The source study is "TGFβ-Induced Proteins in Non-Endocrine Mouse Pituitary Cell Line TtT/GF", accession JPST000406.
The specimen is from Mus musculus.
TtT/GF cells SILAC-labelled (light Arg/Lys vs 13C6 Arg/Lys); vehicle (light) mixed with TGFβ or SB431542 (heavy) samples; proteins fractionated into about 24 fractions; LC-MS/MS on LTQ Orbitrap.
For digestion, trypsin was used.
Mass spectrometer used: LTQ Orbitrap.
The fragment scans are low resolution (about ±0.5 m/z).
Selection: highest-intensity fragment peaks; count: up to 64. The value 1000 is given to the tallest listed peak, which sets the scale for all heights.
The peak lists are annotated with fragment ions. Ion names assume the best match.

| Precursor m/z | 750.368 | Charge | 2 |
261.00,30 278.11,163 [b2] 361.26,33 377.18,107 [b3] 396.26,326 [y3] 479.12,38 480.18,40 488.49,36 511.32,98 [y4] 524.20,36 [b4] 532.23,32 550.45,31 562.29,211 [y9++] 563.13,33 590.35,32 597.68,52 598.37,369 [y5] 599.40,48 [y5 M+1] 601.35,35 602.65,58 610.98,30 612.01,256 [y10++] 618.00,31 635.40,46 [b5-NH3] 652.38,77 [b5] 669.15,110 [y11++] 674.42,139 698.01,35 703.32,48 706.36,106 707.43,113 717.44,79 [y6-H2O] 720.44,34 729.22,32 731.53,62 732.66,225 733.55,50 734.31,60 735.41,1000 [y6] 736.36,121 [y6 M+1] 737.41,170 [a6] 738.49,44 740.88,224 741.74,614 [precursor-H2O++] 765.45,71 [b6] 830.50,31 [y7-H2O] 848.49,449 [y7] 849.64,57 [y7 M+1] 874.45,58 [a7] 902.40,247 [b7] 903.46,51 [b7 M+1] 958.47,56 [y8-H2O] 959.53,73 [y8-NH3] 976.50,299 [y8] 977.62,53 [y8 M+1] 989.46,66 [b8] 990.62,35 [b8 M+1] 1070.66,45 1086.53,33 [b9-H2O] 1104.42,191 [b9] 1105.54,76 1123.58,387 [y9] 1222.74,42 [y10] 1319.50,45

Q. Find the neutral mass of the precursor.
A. 1498.721 Da, from (m/z − 1.00728) × 2.

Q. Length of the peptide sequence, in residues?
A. 12 residues long.

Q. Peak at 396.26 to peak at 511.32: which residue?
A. Observed 115.06, residue mass 115.03, matched to aspartate (D).

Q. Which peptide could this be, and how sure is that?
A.
  YNVFQIHSDSQR(+6) [0.99]

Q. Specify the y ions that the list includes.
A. y3, y4, y5, y6, y7, y8, y9, y10 and y11.

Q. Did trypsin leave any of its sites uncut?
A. None were missed.